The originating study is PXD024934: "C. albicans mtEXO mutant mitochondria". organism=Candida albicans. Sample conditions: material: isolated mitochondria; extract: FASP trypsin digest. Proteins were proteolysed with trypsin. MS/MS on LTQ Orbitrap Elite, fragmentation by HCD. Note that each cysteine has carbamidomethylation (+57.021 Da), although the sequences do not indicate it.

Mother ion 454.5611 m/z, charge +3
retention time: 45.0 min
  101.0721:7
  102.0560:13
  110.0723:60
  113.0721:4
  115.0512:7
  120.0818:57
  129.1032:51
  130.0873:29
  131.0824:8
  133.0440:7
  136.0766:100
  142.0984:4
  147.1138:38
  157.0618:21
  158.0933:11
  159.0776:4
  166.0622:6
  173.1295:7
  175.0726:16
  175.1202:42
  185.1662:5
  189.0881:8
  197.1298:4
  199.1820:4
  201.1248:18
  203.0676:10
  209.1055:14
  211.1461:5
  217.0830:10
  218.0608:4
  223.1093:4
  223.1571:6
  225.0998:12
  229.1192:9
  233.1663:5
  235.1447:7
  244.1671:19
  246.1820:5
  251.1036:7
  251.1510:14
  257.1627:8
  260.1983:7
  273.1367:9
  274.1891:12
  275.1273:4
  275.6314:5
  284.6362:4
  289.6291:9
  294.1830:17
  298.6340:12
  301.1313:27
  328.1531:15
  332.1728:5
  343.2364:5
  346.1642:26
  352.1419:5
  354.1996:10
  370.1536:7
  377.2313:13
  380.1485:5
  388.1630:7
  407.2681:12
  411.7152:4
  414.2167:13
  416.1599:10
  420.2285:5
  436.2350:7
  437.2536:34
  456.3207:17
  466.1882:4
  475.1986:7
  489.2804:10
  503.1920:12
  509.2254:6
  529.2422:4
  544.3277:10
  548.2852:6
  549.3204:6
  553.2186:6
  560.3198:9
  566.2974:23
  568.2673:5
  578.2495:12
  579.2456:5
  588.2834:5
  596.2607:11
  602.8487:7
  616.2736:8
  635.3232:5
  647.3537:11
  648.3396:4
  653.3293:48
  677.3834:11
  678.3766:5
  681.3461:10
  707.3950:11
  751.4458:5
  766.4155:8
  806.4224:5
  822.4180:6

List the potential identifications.
AHHYSLSEYVR
Certainty: 0.99
Competing matches: none

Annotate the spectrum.
136.08: imm. Y; 110.07: imm. H; 653.33: y5; 175.12: y1; 437.25: y3; 346.16: b3; 566.30: y4; 328.15: b3-H2O; 209.11: b2; 102.06: imm. E; 578.25: b5-H2O; 274.19: y2; 298.63: b5²⁺; 158.09: y1-NH3; 596.26: b5; 289.63: b5-H2O²⁺; 257.16: y2-NH3; 766.42: y6; 370.15: internal HYS-H2O; 388.16: internal HYS; 548.29: y4-H2O; 509.23: b4; 635.32: y5-H2O; 568.27: a5; 420.23: y3-NH3; 380.15: internal SEY

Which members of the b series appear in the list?
b2, b3, b4 and b5.

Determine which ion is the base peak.
Ion: imm. Y. m/z: 136.0766. Corresponds to the immonium ion of tyrosine.